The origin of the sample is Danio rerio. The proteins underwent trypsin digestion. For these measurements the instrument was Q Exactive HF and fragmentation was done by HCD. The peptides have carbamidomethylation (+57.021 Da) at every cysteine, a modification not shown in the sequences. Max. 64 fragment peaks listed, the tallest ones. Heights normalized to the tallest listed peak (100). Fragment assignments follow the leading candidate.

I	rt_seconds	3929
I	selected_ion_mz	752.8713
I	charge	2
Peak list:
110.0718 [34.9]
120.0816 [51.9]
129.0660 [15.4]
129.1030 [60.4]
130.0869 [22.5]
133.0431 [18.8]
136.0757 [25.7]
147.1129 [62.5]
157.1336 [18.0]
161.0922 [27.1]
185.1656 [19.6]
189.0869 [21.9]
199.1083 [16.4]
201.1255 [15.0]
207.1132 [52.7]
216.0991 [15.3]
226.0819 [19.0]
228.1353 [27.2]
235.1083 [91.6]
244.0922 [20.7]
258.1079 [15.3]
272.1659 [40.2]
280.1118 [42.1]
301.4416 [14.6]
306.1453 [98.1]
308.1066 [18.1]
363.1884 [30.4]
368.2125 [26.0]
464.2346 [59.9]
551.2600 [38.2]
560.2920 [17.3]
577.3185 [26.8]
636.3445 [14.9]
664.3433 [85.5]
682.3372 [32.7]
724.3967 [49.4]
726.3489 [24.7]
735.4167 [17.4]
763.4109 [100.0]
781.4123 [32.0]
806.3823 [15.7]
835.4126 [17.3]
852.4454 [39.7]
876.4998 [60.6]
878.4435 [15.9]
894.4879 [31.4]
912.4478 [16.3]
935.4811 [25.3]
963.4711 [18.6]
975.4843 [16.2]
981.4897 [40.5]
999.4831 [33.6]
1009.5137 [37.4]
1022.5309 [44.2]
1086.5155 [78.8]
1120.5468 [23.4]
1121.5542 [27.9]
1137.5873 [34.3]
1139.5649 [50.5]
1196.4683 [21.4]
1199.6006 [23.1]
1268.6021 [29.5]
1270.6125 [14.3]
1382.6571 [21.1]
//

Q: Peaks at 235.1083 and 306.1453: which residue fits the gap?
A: The residue mass of alanine (A) is 71.0371, which matches the gap of 71.0370.

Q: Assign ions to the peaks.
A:
y1 +K: 147.1129
y6: 726.3489
y8 +SV: 912.4478
y9 +S: 999.4831
y10 +S: 1086.5155
y11 +I: 1199.6006
b2 +SF: 235.1083
b3 +A: 306.1453
y1-18: 129.1030
y1-17: 130.0869
y9-64: 935.4811
a2: 207.1132
imm. F: 120.0816

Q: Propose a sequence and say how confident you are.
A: SFAISSSVDM(+15.99)GFIK - high
Likely also present: LGEHNIVINEGTEQFITSEK (3+, m/z 753.38): y3 363.1884, y4 464.2346, b5 551.2600, y5 577.3185, b6 664.3433, b7 763.4109, y7 852.4454, b8 876.4998, y8 981.4897, y10 1139.5649, y11 1268.6021